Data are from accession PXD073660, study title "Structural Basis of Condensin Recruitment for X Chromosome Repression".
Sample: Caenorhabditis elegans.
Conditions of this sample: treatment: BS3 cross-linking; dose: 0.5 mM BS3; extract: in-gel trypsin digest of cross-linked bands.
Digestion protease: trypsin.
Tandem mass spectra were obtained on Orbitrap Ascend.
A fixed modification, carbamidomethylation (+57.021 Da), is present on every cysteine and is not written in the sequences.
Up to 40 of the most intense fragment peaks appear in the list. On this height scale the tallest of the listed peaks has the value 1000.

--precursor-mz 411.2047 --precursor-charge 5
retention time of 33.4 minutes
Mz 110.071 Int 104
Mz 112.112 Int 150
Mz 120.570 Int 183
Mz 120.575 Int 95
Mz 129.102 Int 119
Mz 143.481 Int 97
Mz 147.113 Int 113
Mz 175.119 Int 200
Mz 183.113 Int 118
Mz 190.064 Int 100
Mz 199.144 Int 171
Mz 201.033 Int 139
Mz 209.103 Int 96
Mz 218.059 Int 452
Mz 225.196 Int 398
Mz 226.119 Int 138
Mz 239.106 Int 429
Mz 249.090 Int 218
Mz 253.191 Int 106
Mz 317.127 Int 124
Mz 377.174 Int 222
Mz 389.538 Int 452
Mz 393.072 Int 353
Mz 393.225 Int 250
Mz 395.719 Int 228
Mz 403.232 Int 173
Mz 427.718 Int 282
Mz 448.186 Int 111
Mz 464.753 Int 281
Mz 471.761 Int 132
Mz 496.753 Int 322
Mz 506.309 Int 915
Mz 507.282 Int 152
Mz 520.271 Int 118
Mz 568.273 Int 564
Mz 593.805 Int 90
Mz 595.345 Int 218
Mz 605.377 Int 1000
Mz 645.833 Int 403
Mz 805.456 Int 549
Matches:
#1 M[Oxidation]TAQSQVSW[Trp->Kynurenin]AHPEYIKR (0.40)
#2 other (0.60)
Annotated peaks:
  805.456 y6
  645.833 y10(2+)
  249.090 b2
  175.119 y1
  403.232 y6(2+)
  507.282 y8(2+)
  471.761 y7(2+)
  448.186 b4
  110.071 immonium H
  593.805 y9-NH3(2+)